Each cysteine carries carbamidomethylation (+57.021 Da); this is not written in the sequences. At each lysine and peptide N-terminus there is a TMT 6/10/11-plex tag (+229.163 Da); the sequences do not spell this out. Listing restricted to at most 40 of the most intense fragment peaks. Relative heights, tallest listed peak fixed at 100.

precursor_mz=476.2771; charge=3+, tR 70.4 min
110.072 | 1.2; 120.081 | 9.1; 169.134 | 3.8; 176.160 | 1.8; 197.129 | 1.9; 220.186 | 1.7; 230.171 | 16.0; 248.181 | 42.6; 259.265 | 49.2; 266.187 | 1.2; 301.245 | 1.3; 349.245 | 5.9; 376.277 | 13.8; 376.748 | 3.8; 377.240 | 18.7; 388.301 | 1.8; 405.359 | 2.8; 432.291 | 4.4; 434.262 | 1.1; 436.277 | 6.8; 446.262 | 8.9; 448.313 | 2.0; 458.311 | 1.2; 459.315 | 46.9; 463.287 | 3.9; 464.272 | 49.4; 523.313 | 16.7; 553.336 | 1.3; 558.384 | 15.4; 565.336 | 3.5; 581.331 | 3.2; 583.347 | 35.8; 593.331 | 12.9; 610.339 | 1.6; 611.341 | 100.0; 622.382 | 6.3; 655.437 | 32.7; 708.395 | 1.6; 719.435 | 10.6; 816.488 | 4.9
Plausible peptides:
1) FSFPPVM(ox)K | secure, 99%
Modifications: oxidation on M7; Precursor error: -0.1 ppm; Bonds covered: 7 of 7; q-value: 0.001; Protein match: FMN-dependent NADH:quinone oxidoreductase 2 (azoR2, O32224); Residues: 105-112; Precursor neutral mass: 1425.809 Da; Residues whose order the peaks leave open: none
Annotation: [(120.08, "immonium F"), (169.13, "internal PV-CO"), (197.13, "internal PV"), (230.17, "cleaved tag"), (349.25, "a1"), (376.28, "y1"), (377.24, "b1"), (436.28, "a2"), (446.26, "b2-H2O"), (459.32, "y2-CH4SO"), (464.27, "b2"), (523.31, "y2"), (558.38, "y3-CH4SO"), (583.35, "a3"), (593.33, "b3-H2O"), (611.34, "b3"), (622.38, "y3"), (655.44, "y4-CH4SO"), (708.40, "b4"), (719.44, "y4"), (816.49, "y5")]

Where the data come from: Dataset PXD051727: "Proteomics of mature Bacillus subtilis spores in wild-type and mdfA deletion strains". Derived from Bacillus subtilis PY79. Conditions of this sample: strain: PY79; material: mature spores; extract: high pH reversed-phase peptide fraction; fraction: 8. Protein cleavage by trypsin. For these measurements the instrument was Orbitrap Fusion.